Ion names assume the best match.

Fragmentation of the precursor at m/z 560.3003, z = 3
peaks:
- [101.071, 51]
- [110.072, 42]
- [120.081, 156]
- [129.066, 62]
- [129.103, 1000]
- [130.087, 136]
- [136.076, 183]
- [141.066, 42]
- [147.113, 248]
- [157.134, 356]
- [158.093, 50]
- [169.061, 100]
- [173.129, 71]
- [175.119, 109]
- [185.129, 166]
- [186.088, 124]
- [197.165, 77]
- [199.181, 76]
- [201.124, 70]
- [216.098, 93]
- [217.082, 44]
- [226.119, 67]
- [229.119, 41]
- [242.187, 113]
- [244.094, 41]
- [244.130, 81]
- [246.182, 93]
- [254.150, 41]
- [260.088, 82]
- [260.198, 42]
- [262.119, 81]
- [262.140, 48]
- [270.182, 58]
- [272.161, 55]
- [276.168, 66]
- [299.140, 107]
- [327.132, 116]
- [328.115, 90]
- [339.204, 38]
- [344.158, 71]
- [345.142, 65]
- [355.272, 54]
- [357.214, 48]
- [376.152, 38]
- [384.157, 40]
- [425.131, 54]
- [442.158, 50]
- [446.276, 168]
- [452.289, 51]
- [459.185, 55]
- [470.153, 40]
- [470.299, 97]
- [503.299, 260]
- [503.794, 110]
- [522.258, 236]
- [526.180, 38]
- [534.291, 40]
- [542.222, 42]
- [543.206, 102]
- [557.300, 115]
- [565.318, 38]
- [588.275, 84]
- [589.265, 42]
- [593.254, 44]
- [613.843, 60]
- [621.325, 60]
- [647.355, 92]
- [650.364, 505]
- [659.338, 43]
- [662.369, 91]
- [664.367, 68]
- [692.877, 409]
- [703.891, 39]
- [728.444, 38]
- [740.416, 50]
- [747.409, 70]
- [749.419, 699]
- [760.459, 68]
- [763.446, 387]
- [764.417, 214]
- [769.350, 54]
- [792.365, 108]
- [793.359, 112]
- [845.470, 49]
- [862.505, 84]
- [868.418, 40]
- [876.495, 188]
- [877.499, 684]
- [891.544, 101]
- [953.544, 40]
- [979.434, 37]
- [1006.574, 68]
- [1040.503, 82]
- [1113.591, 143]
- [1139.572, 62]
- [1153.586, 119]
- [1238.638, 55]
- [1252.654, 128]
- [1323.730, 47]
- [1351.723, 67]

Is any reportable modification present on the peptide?
Yes. The peptide carries the following: oxidation on M5.

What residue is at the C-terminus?
K = lysine.

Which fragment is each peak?
ion	m/z
Q immonium	101.07
y1-H2O	129.10
y1-NH3	130.09
Y immonium	136.08
y1	147.11
a2	158.09
b2-NH3	169.06
b2	186.09
y2-H2O	244.13
y2	262.14
internal-IIK	355.27
internal-PYD	376.15
y4	522.26
y10-NH3 2+	565.32
y5	621.33
y11 2+	647.36
y12 2+	703.89
y13 2+	747.41
y6	749.42
y7	862.51

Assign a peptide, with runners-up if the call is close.
GQSIM(+15.99)NGIIKVPYDK (confidence 0.99)

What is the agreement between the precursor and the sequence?
With a calculated m/z of 560.2993, the error comes to +1.8 ppm.

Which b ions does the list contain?
b2.